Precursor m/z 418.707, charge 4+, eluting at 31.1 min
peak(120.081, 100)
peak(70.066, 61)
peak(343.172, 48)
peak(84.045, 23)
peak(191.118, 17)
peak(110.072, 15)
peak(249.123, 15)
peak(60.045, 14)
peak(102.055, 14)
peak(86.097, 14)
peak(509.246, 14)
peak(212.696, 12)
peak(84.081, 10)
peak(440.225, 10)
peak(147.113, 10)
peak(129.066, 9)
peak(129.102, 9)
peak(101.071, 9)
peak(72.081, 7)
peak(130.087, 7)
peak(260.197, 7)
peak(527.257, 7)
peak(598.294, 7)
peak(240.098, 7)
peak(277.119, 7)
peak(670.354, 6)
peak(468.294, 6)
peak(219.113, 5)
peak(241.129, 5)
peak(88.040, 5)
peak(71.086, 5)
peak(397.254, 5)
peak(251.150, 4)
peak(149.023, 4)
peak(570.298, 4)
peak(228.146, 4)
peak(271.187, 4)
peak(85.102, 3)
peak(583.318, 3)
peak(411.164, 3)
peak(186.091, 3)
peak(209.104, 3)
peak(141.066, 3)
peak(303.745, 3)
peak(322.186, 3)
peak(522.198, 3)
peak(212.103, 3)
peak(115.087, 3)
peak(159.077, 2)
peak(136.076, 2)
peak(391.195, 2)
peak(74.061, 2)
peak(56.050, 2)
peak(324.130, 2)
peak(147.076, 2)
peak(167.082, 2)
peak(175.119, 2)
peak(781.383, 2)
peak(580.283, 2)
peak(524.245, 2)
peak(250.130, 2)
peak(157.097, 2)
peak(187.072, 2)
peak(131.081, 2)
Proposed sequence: RADPSAFEQSDAHLK 99%
Formula: C71H110N22O25
Explained intensity: 83%
Bond coverage: 11 of 14
Measured neutral mass: 1670.799 Da
Assigned peaks: {"120.081": "imm(F)", "70.066": "imm(P)", "343.172": "b3", "84.045": "imm(E-18)", "191.118": "int AF-28", "110.072": "imm(H)", "249.123": "int FE-28", "60.045": "imm(S)", "102.055": "imm(E)", "86.097": "imm(L/I)", "84.081": "imm(K-17)", "440.225": "b4", "147.113": "y1", "129.102": "y1-18", "101.071": "imm(Q)", "130.087": "y1-17", "260.197": "y2", "527.257": "b5", "598.294": "b6", "277.119": "int FE", "670.354": "y6", "468.294": "y4", "219.113": "int AF", "88.040": "imm(D)", "397.254": "y3", "251.150": "int HL", "570.298": "a6", "228.146": "b2", "583.318": "y5", "411.164": "int SDAH", "209.104": "int AH", "141.066": "int SA-18", "322.186": "int AHL", "212.103": "b4-17^2+", "159.077": "int SA", "391.195": "y7-17^2+", "74.061": "y1^2+", "324.130": "int DAH", "781.383": "y7-17", "580.283": "b6-18", "187.072": "int AD", "131.081": "int SA-28"}

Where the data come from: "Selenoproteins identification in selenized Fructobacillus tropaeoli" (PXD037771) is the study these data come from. Material from Fructobacillus tropaeoli was analysed. Recorded for this sample: strain: CRL 2034; material: cell-free extract; medium: MRSf; time: 24 h growth; extract: size-exclusion chromatography selenium peak fraction, trypsin digest. Enzyme used for proteolysis: trypsin. The peptide ions were fragmented by HCD; the mass spectrometer was Q Exactive HF.